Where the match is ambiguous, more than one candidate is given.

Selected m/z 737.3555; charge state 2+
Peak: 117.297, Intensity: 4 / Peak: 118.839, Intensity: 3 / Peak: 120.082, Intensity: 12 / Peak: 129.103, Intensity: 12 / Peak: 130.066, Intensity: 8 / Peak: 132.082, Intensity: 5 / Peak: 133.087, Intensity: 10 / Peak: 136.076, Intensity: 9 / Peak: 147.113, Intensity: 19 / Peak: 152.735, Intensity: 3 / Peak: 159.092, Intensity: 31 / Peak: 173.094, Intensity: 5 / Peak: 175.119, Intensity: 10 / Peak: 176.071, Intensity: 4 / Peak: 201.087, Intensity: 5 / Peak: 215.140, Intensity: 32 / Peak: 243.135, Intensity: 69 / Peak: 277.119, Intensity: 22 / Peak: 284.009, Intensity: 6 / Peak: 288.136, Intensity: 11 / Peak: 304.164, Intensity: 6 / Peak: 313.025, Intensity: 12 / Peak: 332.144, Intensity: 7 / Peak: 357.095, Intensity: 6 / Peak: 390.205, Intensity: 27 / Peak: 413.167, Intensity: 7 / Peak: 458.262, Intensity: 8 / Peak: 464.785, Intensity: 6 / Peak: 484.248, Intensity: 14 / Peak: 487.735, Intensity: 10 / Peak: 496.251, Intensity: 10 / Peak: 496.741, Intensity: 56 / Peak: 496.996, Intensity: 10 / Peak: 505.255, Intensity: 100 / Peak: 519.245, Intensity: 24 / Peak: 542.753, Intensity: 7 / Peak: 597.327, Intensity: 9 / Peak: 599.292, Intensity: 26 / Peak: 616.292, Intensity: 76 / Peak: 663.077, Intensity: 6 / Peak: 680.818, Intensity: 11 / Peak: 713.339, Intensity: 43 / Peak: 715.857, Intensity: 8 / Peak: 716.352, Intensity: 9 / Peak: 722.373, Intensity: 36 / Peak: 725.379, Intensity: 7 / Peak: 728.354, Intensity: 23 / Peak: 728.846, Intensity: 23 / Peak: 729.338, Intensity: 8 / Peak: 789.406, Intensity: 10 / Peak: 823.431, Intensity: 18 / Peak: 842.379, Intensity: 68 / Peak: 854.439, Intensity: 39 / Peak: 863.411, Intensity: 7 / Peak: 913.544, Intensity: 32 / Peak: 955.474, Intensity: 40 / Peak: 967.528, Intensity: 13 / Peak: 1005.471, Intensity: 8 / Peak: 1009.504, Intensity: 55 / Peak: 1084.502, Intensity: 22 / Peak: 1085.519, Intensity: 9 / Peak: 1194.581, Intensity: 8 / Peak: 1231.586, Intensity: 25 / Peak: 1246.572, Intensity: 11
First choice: LEFEIENGTHER, firm
Molecular formula: C63H96N18O23 | Bonds covered: 9 of 11 | Protein match: Pre-mRNA-processing factor 39 (PRPF39, Q86UA1) | Position in protein: 360-371 | Precursor neutral mass: 1472.696 Da
Fragment annotation:
y1	175.119
y2	304.164
y5	599.292
y6	713.339
y7	842.379
y8	955.474
y9	1084.502
y9^2+	542.753
y10	1231.586
y10^2+	616.292
y11^2+	680.818
b2	243.135
b3	390.205
b4	519.245
a2	215.140
precursor-H2O^2+	728.354
precursor-NH3^2+	728.846
int. EF	277.119
F immonium	120.082

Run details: Derived from Homo sapiens. The method of fragmentation was HCD.